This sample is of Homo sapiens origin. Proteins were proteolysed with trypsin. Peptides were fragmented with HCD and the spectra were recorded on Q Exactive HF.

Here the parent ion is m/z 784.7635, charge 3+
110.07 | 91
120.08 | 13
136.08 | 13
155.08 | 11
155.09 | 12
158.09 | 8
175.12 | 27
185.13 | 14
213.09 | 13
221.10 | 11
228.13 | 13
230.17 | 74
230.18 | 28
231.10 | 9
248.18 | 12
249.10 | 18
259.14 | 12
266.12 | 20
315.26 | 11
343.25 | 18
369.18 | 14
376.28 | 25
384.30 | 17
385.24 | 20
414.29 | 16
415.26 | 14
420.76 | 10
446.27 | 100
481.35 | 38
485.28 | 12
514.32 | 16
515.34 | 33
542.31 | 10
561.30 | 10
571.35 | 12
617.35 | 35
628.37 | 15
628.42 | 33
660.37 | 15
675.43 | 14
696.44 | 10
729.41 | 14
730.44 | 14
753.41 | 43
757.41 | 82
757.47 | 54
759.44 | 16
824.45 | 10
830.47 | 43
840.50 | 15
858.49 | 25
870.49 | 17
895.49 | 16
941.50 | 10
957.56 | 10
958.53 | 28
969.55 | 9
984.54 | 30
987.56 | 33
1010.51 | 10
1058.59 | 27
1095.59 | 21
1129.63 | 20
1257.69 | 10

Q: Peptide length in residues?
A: Peptide length = 20 residues.

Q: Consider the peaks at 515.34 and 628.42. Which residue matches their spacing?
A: The gap is 113.08, which matches leucine or isoleucine (L/I), residue mass 113.08.

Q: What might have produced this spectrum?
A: [TMT6plex]-LATLETEAAQHQAVVDGLTR
Est. probability: 99%

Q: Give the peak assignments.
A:
immonium H	110.07
y1-NH3	158.09
y1	175.12
int. ET-H2O	213.09
intact tag	230.17
int. ET	231.10
y2-NH3	259.14
int. QH	266.12
a1	315.26
b1	343.25
b2	414.29
y4	446.27
b3	515.34
y5	561.30
b4	628.42
y6	660.37
b5	757.47
y7	759.44
y8	830.47
b6-H2O	840.50
y9-NH3	941.50
y9	958.53
b7-H2O	969.55
b7	987.56
b8	1058.59
y10	1095.59
b9	1129.63
b10	1257.69

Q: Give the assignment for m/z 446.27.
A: m/z 446.27 is assigned as y4, that is, the last 4 residues (GLTR), charge 1+.